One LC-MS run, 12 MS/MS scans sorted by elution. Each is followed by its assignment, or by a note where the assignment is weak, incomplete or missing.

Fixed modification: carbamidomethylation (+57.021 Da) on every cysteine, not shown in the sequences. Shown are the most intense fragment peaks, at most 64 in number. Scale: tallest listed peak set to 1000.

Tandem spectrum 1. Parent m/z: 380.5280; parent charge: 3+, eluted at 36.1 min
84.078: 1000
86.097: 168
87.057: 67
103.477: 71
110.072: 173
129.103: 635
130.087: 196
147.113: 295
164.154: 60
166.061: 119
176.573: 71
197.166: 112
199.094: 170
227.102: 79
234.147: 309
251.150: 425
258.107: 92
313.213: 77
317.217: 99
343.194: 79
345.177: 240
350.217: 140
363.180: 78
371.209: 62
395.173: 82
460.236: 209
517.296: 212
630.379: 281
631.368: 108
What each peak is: immonium L/I at 86.10; immonium H at 110.07; y1-H2O at 129.10; y1-NH3 at 130.09; y1 at 147.11; y2 at 234.15; b2 at 251.15; y3-H2O at 345.18; b3 at 350.22; y3 at 363.18; y4 at 460.24
Peptide candidates: {"LHVENSPESK": 0.99}
Modified residues: none
Protein: Hydroxymethylglutaryl-CoA synthase (mvaS, A0A0H2ZLW5)
Order taken from the database: L1-H2, E4-S6

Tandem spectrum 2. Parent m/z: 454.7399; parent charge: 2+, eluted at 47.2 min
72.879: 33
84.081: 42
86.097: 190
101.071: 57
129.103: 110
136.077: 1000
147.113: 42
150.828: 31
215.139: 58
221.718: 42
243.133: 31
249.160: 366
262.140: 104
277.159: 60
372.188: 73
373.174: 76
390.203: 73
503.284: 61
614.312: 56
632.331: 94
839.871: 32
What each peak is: immonium K-NH3 at 84.08; immonium L/I at 86.10; immonium Q at 101.07; y1-H2O at 129.10; immonium Y at 136.08; y1 at 147.11; int LE-CO at 215.14; int LE at 243.13; a2 at 249.16; y2 at 262.14; b2 at 277.16; y3-H2O at 372.19; y3-NH3 at 373.17; y3 at 390.20; y4 at 503.28; y5-H2O at 614.31; y5 at 632.33
Peptide candidates: {"YLELQDK": 0.50, "YLEIQDK": 0.50}

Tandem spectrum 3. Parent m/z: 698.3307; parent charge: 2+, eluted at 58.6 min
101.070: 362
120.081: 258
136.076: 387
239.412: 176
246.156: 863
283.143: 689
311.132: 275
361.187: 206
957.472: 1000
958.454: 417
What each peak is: immonium Q at 101.07; immonium F at 120.08; immonium Y at 136.08; y2 at 246.16; a2 at 283.14; y3 at 361.19; y8 at 957.47
Peptide candidates: {"YFQPEQELDAR": 0.90}
Modified residues: none
Protein: Ribosome hibernation promoting factor (yfiA, A0A0H2ZQJ5)
Order taken from the database: Y1-Q3, P4-L8, A10-R11

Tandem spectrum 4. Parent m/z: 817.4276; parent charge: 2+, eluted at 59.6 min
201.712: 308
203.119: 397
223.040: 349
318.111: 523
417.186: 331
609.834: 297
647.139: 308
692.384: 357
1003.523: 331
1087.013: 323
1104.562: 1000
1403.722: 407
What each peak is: a2 at 203.12; int MGE at 318.11; b4 at 417.19; y8 at 1003.52; y12 at 1403.72
Peptide candidates: {"VMGEITEEKLETVR": 0.60}

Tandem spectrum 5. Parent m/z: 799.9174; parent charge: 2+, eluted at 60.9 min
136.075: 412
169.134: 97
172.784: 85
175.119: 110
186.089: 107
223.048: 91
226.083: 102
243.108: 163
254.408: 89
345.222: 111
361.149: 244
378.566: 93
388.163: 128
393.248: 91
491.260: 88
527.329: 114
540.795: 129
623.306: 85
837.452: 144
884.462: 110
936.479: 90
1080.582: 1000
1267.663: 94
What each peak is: immonium Y at 136.08; y1 at 175.12; b2 at 186.09; b3-NH3 at 226.08; b3 at 243.11; b4-H2O at 388.16; y5 at 527.33; y10++ at 540.80; y8 at 884.46; y10 at 1080.58
Peptide candidates: {"QGGYLPVENNPALAR": 0.90}
Modified residues: none
Protein: N-acetyldiaminopimelate deacetylase (SPD_1922, Q04I78)
Order taken from the database: Q1-G2, Y4-L5, P6-V7, E8-N10, P11-A14

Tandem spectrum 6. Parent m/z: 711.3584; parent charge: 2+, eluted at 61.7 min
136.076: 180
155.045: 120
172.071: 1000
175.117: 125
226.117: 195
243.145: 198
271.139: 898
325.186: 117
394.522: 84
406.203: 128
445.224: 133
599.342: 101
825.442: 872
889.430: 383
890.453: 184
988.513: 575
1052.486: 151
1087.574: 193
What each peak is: immonium Y at 136.08; b2-NH3 at 155.05; b2 at 172.07; y1 at 175.12; a3 at 243.15; b3 at 271.14; y7++ at 445.22; y7-CH4SO at 825.44; y9-CH4SO at 1087.57
Peptide candidates: {"GNVVYPEM[+15.9949]LVER": 0.90}
Modified residues: oxidation on M8
Protein: Methionine--tRNA ligase (metG, P67580)
Order taken from the database: G1-N2, V4-Y5, P6-E11

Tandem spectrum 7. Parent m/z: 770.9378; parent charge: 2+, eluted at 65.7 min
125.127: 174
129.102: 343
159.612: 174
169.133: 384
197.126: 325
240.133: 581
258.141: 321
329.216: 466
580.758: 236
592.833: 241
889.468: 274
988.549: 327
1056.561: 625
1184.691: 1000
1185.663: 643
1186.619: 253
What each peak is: y1-H2O at 129.10; b3-H2O at 240.13; b3 at 258.14; y10++ at 592.83; y7 at 889.47; y8 at 988.55
Peptide candidates: {"ISGVPVVETLENRK": 0.90}
Modified residues: none
Protein: Inosine-5'-monophosphate dehydrogenase (guaB, A0A0H2ZNT2)
Order taken from the database: I1-G3, P5-V6, E8-K14

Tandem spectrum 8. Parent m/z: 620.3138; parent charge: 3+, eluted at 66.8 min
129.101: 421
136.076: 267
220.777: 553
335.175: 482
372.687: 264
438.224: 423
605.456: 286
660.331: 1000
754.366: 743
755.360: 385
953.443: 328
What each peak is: y1-H2O at 129.10; immonium Y at 136.08; y3 at 335.18; y7-NH3++ at 372.69; y6 at 660.33; b6 at 754.37
Peptide candidates: {"KYEGYLVSTGTPLDGMK": 0.60}

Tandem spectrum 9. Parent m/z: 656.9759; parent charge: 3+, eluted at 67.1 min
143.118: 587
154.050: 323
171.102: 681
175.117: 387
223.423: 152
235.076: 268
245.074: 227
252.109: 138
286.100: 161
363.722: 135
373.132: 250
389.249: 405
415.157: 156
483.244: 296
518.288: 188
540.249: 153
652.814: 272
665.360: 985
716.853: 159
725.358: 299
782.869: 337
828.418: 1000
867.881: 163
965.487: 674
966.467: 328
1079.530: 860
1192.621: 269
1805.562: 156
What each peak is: a2 at 143.12; y1 at 175.12; int SM[+15.9949] at 235.08; int DE at 245.07; int NH at 252.11; int DEQ at 373.13; y3 at 389.25; y7++ at 483.24; y4 at 518.29; y5 at 665.36; y11-NH3++ at 716.85; y11++ at 725.36; y12++ at 782.87; y6 at 828.42; y7 at 965.49; y8 at 1079.53; y9 at 1192.62
Peptide candidates: {"VASM[+15.9949]DEQINHYFETIR": 0.99}
Modified residues: oxidation on M4
Protein: Phosphate-specific transport system accessory protein PhoU (SPD_1227, A0A0H2ZMB2)
Order taken from the database: V1-M4, E6-Q7, T14-I15

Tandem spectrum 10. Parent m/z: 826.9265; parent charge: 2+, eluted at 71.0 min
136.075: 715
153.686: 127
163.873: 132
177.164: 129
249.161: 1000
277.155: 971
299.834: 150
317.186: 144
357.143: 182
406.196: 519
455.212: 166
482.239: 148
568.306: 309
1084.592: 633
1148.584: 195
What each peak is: immonium Y at 136.08; a2 at 249.16; b2 at 277.16; b3 at 406.20; int EVPE at 455.21; y10-CH4SO at 1084.59; y10 at 1148.58
Peptide candidates: {"YLEVPEEVLVTSM[+15.9949]K": 0.60}

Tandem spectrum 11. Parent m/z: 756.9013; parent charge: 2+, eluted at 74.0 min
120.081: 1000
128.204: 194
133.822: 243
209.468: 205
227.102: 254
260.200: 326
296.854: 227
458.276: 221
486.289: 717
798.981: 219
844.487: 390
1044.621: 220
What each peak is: immonium F at 120.08; int PE at 227.10; y2 at 260.20; y4 at 486.29; y8 at 844.49
Peptide candidates: {"ASFYTVTSGLPELK": 0.60}

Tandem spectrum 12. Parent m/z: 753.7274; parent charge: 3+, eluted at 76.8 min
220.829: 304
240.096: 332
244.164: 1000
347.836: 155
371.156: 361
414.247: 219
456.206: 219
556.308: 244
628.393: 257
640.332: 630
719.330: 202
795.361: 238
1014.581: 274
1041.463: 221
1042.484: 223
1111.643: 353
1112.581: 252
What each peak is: b2-H2O at 240.10; y2 at 244.16; int PGTD at 371.16; y6 at 628.39; y10 at 1014.58; y11 at 1111.64
Peptide candidates: {"EQFSALHYTAPGTDLTLGLPK": 0.60}

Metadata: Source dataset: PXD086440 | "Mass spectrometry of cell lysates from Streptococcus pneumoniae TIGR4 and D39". Species in the dataset: Streptococcus pneumoniae TIGR4 and Streptococcus pneumoniae D39. Filtered lysates separated on Superdex 75 SEC; fractions 4-5 concentrated (10 kDa cutoff), run on 12% SDS-PAGE, Coomassie-stained bands excised and trypsin-digested; LC-MS/MS on Q Exactive HF. The digest was prepared with trypsin. The mass spectrometer used for acquisition was Q Exactive HF.